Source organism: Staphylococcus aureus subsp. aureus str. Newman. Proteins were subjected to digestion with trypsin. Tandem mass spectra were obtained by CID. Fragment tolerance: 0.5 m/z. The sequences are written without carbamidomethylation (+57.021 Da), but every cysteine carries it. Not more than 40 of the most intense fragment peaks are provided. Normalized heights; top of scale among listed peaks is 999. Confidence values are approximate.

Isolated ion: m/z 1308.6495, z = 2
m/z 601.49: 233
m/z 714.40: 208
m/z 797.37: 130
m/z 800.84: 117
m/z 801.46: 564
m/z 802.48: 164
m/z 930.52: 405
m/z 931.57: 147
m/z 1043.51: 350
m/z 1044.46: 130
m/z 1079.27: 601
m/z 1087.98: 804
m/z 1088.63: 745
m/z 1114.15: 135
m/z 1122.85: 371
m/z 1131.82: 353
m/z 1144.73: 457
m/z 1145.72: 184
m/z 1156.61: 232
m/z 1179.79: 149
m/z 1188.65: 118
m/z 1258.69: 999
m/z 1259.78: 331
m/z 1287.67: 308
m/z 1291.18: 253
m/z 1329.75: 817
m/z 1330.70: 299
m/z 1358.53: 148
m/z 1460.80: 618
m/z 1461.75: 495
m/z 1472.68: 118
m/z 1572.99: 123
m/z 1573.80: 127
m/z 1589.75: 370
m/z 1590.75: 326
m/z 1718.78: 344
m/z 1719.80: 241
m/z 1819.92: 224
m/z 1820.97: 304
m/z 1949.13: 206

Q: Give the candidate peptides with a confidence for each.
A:
* LQISPEETEEMANTLESILDFAK[+8.0142] [confident, 99%]

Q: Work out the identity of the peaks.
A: 601.49 is y5; 714.40 is y6; 797.37 is b7; 801.46 is y7; 802.48 is y7 iso1; 930.52 is y8; 931.57 is y8 iso1; 1043.51 is y9; 1044.46 is y9 iso1; 1087.98 is y19^2+; 1131.82 is y20^2+; 1144.73 is y10; 1145.72 is y10 iso1; 1156.61 is b10; 1258.69 is y11; 1259.78 is y11 iso1; 1287.67 is b11; 1329.75 is y12; 1330.70 is y12 iso1; 1358.53 is b12; 1460.80 is y13; 1461.75 is y13 iso1; 1472.68 is b13; 1589.75 is y14; 1590.75 is y14 iso1; 1718.78 is y15; 1719.80 is y15 iso1; 1819.92 is y16; 1820.97 is y16 iso1; 1949.13 is y17

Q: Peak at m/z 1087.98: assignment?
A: You are looking at y19^2+ at m/z 1087.98, which corresponds to the last 19 residues (PEETEEMANTLESILDFAK), charge 2+.

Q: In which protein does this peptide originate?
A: Aspartyl/glutamyl-tRNA(Asn/Gln) amidotransferase subunit C (gatC, A6QIC9), residues 18 to 40.